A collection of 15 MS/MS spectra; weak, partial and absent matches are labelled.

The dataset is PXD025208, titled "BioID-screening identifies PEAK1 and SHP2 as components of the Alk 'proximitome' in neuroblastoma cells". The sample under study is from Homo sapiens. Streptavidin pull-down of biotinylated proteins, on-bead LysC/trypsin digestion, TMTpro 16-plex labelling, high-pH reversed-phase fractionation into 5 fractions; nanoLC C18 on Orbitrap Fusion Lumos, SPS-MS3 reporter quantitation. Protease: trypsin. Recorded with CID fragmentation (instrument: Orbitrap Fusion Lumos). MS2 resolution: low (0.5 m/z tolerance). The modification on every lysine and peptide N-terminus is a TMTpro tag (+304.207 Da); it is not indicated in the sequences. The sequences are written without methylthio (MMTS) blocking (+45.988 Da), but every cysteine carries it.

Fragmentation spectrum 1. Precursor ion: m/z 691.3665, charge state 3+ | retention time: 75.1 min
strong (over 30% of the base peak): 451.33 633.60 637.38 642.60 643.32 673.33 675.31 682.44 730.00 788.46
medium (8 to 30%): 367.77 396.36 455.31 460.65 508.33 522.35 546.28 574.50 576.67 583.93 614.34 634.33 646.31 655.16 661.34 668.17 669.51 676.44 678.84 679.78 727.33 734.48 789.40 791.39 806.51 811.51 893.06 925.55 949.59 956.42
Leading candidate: no reliable match

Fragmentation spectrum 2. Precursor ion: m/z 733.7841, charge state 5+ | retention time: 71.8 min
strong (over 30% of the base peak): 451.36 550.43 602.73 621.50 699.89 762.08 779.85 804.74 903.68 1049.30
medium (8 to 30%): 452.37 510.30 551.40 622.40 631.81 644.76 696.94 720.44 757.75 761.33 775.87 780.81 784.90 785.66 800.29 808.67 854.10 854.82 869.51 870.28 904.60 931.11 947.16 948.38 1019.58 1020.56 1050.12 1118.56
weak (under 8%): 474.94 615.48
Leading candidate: GLGHGAFGEVYEGQVSGM(ox)PNDPSPLQVAVK
Match probability: 0.90
Other possibilities: none close
Mods: oxidation on M18
Chemical formula: C150[13C]14H256N38[15N]4O50S
Calculated monoisotopic mass: 3663.8852 Da
Matched intensity: 41%
Cleavages seen: 11 of 29
Fragment matches: 451.36 = y(1) +K, 550.43 = y(2) +V, 621.50 = y(3) +A, 720.44 = y(4) +V, 615.48 = b(10)(2+), 696.94 = b(11)(2+) +Y, 761.33 = b(12)(2+) +E, 854.10 = b(14)(2+) +GQ, 903.68 = b(15)(2+) +V, 947.16 = b(16)(2+) +S, 1049.30 = b(18)(2+) +GM(ox), 452.37 = y(1) iso1, 551.40 = y(2) iso1, 622.40 = y(3) iso1

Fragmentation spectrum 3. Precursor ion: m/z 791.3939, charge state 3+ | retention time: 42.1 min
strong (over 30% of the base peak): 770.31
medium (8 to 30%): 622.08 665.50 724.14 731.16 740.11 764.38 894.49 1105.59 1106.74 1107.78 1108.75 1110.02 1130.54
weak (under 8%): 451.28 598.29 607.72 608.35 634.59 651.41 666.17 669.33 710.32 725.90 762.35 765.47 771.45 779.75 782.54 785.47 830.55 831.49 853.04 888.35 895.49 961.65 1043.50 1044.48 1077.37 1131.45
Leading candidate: SLQEGATGGHSCPQAM(ox)K
Match probability: 0.99
Other possibilities: none close
Mods: oxidation on M16
Chemical formula: C85[13C]14H164N24[15N]4O32S3
Calculated monoisotopic mass: 2371.1580 Da
Matched intensity: 37%
Cleavages seen: 8 of 16
Fragment matches: 451.28 = y(1) +K, 598.29 = y(2) +M(ox), 669.33 = y(3) +A, 894.49 = y(5) +PQ, 1043.50 = y(6) +C, 1130.54 = y(7) +S, 762.35 = b(4), 1105.59 = b(9), 622.08 = b(10)(2+) +H, 665.50 = b(11)(2+) +S, 740.11 = b(12)(2+) +C, 961.65 = b(16)(2+), 651.41 = y(3)-H2O, 731.16 = b(12)-H2O(2+) or b(12)-NH3(2+), 895.49 = y(5) iso1, 1044.48 = y(6) iso1, 1131.45 = y(7) iso1

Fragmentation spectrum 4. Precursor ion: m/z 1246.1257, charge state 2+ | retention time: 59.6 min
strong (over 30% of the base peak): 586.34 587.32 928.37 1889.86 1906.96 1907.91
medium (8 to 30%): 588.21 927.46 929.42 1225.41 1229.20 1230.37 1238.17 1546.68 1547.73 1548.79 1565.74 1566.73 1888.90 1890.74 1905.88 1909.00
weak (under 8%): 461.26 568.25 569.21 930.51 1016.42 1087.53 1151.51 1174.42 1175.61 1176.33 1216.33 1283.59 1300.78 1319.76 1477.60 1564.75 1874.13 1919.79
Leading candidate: RIPSEEASQM(ox)DLLDGPGAER
Match probability: 0.90
Other possibilities: none close
Mods: oxidation on M10
Chemical formula: C97[13C]7H172N28[15N]2O38S
Calculated monoisotopic mass: 2490.2345 Da
Matched intensity: 33%
Cleavages seen: 6 of 19
Fragment matches: 586.34 = y(6), 927.46 = y(9) +LLD, 461.26 = b(1) +R, 1016.42 = b(6), 1087.53 = b(7) +A, 1174.42 = b(8) +S, 1564.75 = b(11) +QM(ox)D, 1905.88 = b(14) +LLD, 568.25 = y(6)-H2O, 569.21 = y(6)-NH3, 1546.68 = b(11)-H2O, 1547.73 = b(11)-NH3, 1888.90 = b(14)-NH3, 1175.61 = b(8) iso1, 1548.79 = b(11)-NH3 iso1

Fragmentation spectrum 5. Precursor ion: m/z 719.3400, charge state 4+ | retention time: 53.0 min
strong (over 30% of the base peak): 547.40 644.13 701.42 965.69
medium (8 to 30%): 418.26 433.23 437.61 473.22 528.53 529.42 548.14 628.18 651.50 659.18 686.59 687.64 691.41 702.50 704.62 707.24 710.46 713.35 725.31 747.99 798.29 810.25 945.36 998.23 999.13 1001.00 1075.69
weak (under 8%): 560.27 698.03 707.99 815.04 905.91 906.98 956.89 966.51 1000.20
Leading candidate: M(ox)SGECAPNVSVSVSTSHTTISGGGSR
Match probability: 0.60
Other possibilities: none close
Fragment matches: 433.23 = y(5), 418.26 = y(9)(2+), 810.25 = y(17)(2+), 965.69 = y(20)(2+) +PNV, 644.13 = y(20)(3+), 1001.00 = y(21)(2+) +A, 1075.69 = y(22)(2+) +C, 725.31 = b(4), 945.36 = b(6) +CA

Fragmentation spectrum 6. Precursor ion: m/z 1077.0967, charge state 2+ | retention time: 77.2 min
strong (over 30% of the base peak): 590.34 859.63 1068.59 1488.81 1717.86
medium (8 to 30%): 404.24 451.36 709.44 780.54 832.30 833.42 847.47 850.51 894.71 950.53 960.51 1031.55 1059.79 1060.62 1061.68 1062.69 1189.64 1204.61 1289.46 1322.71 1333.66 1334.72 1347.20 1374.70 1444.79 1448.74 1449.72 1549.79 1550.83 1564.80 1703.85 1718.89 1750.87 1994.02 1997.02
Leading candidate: VADLELEEGLAEEK
Match probability: 0.99
Other possibilities: none close
Mods: only the fixed ones
Chemical formula: C82[13C]14H159N17[15N]4O33
Calculated monoisotopic mass: 2152.1760 Da
Matched intensity: 16%
Cleavages seen: 6 of 13
Fragment matches: 451.36 = y(1) +K, 709.44 = y(3) +EE, 780.54 = y(4) +A, 950.53 = y(6) +GL, 404.24 = b(1) +V, 590.34 = b(3) +AD, 1444.79 = b(11)

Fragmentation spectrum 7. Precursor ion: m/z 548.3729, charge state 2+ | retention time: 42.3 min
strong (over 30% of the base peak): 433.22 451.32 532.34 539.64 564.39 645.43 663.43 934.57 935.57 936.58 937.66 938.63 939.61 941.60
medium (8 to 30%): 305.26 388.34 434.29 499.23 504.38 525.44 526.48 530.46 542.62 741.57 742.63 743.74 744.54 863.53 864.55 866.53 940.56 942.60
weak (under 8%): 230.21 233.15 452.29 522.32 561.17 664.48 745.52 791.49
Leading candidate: no peptide assigned

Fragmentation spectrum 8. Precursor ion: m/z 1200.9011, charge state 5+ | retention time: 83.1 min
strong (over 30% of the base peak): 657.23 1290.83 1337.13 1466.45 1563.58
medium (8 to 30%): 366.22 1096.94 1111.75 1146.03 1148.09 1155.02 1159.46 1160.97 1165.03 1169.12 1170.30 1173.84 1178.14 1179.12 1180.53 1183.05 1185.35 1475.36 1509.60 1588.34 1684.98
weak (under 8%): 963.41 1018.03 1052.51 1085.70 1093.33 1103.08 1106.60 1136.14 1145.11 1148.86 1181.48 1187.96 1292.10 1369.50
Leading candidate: none found

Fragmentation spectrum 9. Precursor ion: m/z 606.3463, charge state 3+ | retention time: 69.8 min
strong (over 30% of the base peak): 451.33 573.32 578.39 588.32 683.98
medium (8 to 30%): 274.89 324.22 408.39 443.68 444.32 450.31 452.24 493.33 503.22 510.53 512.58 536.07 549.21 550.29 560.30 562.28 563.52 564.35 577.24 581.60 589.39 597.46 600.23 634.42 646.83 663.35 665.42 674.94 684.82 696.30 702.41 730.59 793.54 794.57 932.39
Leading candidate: EVLFTEEDVK
Match probability: 0.80
Other possibilities: none close
Fragment matches: 451.33 = y(1) +K, 550.29 = y(2) +V, 665.42 = y(3) +D, 793.54 = b(4), 683.98 = b(9)(2+), 674.94 = b(9)-H2O(2+), 512.58 = b(6)(2+) or y(6)(2+), 452.24 = y(1) iso1

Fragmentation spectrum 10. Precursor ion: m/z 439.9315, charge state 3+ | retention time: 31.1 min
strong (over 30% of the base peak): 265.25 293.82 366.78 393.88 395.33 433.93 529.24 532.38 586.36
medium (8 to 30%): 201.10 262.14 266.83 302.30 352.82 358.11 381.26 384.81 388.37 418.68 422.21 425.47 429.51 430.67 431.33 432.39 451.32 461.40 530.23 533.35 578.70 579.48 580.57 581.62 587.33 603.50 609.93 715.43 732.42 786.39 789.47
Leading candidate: LNTVPNLSR
Match probability: 0.40
Other possibilities: none close
Fragment matches: 262.14 = y(2) +SR, 586.36 = y(5) +PNL, 293.82 = y(5)(2+), 786.39 = y(7) +TV, 393.88 = y(7)(2+), 532.38 = b(2) +LN, 732.42 = b(4) +TV, 366.78 = b(4)(2+), 529.24 = b(7)(2+) +PNL, 433.93 = parent-H2O(3+), 533.35 = b(2) iso1, 587.33 = y(5) iso1

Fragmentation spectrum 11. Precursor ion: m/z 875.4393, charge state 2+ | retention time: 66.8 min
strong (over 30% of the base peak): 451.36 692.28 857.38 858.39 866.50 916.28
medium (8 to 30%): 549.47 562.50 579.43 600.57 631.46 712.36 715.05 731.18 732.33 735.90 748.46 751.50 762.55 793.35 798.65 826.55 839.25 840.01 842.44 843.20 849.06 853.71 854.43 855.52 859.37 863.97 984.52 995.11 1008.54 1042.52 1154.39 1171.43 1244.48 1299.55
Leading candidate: no peptide assigned

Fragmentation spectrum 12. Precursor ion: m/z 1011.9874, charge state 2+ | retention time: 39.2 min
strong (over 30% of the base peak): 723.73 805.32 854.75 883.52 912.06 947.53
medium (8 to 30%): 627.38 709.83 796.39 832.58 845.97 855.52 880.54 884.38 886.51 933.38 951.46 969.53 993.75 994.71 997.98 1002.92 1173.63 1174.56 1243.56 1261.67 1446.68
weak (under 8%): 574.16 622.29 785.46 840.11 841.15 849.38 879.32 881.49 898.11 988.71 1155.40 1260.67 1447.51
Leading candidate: unassigned

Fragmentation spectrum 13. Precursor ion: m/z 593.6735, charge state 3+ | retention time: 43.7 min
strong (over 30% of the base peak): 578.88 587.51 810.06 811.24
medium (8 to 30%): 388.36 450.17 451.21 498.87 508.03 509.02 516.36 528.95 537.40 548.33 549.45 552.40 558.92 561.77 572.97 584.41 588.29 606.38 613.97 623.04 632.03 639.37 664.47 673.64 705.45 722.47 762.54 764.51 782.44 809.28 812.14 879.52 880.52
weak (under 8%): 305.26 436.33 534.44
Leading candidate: MLGHRPGSMGK
Match probability: 0.85
Other possibilities: none close
Mods: only the fixed ones
Chemical formula: C64[13C]14H133N19[15N]4O19S2
Calculated monoisotopic mass: 1777.9941 Da
Matched intensity: 25%
Cleavages seen: 6 of 10
Fragment matches: 451.21 = y(1) +K, 639.37 = y(3) +MG, 587.51 = y(8)(2+), 436.33 = b(1) +M, 606.38 = b(3) +LG, 450.17 = b(5)(2+) +HR, 498.87 = b(6)(2+) +P

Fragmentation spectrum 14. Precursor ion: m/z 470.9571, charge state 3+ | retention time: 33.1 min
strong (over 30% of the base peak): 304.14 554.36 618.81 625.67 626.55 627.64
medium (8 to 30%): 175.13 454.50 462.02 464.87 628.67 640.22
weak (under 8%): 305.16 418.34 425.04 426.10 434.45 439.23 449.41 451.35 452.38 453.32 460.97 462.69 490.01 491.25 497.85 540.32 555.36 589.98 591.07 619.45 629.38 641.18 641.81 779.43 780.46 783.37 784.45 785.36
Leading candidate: unknown

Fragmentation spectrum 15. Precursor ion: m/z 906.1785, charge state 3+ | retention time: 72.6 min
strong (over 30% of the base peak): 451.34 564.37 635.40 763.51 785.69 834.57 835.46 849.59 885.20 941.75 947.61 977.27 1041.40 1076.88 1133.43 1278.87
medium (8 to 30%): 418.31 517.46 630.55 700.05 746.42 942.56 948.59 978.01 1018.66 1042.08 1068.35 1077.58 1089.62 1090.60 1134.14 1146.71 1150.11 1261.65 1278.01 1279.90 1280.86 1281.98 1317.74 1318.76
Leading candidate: none found